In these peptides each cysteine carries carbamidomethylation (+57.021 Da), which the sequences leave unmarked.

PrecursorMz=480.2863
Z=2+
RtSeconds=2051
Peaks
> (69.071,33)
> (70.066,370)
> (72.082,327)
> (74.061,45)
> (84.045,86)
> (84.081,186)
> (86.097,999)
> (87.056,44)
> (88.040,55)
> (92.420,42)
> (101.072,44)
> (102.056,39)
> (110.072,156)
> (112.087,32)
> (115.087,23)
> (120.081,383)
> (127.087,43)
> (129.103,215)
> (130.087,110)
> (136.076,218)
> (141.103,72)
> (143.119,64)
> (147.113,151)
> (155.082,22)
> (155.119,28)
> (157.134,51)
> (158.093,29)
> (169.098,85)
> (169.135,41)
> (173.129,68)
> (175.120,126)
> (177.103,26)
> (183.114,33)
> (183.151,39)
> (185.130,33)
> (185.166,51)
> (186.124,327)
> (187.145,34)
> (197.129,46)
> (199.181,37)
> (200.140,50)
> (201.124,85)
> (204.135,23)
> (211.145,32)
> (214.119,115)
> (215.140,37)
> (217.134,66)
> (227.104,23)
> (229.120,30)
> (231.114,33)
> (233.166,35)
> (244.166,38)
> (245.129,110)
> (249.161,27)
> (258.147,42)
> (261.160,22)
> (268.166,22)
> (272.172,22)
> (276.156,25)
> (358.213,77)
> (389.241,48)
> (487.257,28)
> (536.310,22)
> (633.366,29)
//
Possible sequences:
  NVIPFLEK	98%
PTMs: none
Theoretical neutral mass: 958.5488 Da
Bonds covered: 6 of 7
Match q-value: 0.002
Organism: Cavia porcellus
Measured neutral mass: 958.558 Da
Order not fixed by the main ion series: N1-V2
Labelled peaks: 86.10 [imm(L/I)]; 120.08 [imm(F)]; 70.07 [imm(P)]; 72.08 [imm(V)]; 186.12 [a2]; 129.10 [y1-H2O]; 84.08 [imm(K-NH3)]; 147.11 [y1]; 214.12 [b2]; 130.09 [y1-NH3]; 245.13 [int. PF]; 84.05 [imm(E-H2O)]; 358.21 [int. IPF]; 217.13 [int. PF-CO]; 389.24 [y3]; 87.06 [a1]; 258.15 [y2-H2O]; 102.06 [imm(E)]; 183.15 [int. IP-CO]; 233.17 [int. FL-CO]; 211.15 [int. IP]; 633.37 [y5]; 487.26 [int. PFLE]; 276.16 [y2]; 536.31 [y4]; 261.16 [int. FL]

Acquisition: Organisms in this study: Rattus norvegicus and Cavia porcellus. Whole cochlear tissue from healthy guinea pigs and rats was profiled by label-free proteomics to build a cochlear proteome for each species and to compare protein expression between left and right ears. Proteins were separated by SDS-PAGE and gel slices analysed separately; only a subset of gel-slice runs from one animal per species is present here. Conditions of this sample: run type: fraction series; material: cochlea (whole tissue); health: healthy; extract: SDS-PAGE in-gel trypsin digest; fraction: gel slice 2. enzyme=trypsin. The mass spectrometer used was Q Exactive, with HCD as the fragmentation method.